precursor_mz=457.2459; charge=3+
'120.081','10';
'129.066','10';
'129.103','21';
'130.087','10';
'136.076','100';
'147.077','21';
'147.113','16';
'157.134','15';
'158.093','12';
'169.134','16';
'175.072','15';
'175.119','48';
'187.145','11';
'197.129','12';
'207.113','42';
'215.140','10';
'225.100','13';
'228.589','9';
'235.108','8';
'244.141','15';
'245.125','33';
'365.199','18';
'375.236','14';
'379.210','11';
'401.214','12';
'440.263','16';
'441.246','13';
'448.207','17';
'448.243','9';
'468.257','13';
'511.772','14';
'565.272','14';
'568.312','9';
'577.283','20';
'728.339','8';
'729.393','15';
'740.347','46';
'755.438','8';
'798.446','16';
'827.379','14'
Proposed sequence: AYISHSSLINHK
Est. probability: 90%
PTMs: none
Formula: C61H96N18O18
Calculated monoisotopic mass: 1368.7150 Da
Error: +0.6 ppm
Cleavages seen: 5 of 11
From protein: Zinc finger protein 62 homolog (ZFP62, Q8NB50)
Neutral mass: 1368.716 Da
Order not fixed by the main ion series: A1-Y2, S6-H11
What each peak is: 136.08 imm. Y, 207.11 a(2), 129.10 y(1)-18, 147.11 y(1), 798.45 y(7), 511.77 y(9)^2, 468.26 y(8)^2, 379.21 y(10)^3, 130.09 y(1)-17, 568.31 y(10)^2, 728.34 b(7)-18, 235.11 b(2)

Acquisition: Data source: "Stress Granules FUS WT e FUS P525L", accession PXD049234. The sample was prepared from Homo sapiens. Recorded for this sample: material: stress granule immunoprecipitate; genotype: FUS P525L; treatment: anti-GFP pull-down (GFP-G3BP1); stress: sodium arsenite 0.5 mM. Enzymatic digestion was performed using trypsin. How were the spectra acquired? On Orbitrap Exploris 480, using HCD.